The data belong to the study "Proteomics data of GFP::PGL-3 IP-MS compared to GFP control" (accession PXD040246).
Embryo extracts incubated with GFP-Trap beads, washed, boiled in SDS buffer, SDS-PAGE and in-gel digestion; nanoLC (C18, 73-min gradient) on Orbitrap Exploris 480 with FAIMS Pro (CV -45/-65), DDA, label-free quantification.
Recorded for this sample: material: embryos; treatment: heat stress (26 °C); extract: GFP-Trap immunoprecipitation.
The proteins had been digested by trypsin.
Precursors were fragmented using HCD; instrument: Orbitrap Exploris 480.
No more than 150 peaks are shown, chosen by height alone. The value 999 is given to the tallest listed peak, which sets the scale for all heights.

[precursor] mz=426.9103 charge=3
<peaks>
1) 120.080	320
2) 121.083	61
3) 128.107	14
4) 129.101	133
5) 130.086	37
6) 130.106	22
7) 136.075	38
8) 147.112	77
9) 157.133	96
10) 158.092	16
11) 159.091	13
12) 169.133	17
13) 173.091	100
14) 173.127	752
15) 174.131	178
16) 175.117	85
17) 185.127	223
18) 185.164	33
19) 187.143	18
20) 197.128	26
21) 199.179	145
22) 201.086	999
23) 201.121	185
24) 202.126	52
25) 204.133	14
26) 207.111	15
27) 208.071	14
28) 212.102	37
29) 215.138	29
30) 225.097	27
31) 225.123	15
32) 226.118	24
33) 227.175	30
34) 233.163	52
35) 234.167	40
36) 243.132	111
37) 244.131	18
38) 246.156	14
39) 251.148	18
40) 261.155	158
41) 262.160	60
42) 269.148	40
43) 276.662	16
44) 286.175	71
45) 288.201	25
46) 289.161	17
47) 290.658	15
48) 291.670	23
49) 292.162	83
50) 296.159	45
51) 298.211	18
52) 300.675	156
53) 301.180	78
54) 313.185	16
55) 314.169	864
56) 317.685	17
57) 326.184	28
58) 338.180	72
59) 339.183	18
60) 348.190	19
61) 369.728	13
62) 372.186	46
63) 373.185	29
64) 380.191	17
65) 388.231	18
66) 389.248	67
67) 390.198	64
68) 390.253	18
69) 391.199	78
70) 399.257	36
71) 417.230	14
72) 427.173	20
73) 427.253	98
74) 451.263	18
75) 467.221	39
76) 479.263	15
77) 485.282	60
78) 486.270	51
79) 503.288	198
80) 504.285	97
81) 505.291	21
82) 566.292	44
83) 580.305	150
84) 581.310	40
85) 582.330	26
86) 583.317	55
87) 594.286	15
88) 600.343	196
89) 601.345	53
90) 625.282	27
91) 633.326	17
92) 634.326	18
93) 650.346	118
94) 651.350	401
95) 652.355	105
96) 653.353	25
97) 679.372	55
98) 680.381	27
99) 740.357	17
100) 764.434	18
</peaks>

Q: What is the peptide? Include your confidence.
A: ISHLEVPNTLR (near certain)

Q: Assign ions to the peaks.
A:
158.092	y1-NH3
173.127	a2
174.131	a2 M+1
175.117	y1
201.121	b2
202.126	b2 M+1
288.201	y2
290.658	b5^2
291.670	y5-H2O^2
292.162	y5-NH3^2
300.675	y5^2
301.180	y5^2 M+1
338.180	b3
339.183	b3 M+1
380.191	internal HLE
389.248	y3
390.253	y3 M+1
451.263	b4
467.221	internal SHLE
485.282	y4-H2O
486.270	y4-NH3
503.288	y4
580.305	b5
581.310	b5 M+1
582.330	y5-H2O
583.317	y10^2
600.343	y5
601.345	y5 M+1
679.372	b6
680.381	b6 M+1

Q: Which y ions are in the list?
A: y1, y2, y3, y4, y5 and y10.

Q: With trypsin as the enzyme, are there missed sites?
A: Missed sites: 0.